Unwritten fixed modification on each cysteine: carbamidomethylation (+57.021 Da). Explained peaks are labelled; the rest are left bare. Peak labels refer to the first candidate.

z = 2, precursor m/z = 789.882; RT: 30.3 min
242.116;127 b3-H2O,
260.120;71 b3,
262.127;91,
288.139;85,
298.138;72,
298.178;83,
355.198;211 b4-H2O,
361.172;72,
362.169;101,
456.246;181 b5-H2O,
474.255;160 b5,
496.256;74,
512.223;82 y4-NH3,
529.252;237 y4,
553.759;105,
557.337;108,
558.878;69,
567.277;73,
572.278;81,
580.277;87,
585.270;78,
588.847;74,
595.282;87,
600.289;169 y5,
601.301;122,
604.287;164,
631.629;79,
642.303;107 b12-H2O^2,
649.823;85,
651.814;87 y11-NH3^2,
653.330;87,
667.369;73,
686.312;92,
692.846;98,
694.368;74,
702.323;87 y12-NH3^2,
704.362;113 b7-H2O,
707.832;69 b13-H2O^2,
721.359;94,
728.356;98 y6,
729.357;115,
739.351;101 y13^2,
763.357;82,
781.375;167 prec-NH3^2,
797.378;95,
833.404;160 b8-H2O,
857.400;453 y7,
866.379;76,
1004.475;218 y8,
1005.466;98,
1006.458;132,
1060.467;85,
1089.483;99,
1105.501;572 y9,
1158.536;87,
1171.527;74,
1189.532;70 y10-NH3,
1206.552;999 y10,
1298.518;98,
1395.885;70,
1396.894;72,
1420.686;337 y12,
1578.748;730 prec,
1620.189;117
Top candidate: TGTITTFEQAHNMK (confidence 99%)
Monoisotopic mass: 1577.7508 Da
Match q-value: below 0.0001
Source protein: Elongation factor 2 (EEF2, A0A8C9YUL0)
Residues: 486-499
Measured neutral mass: 1577.749 Da
Stretches of unproven order: H11-K14

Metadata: The peptides come from proteins digested with trypsin. Mass spectrometer: timsTOF Pro.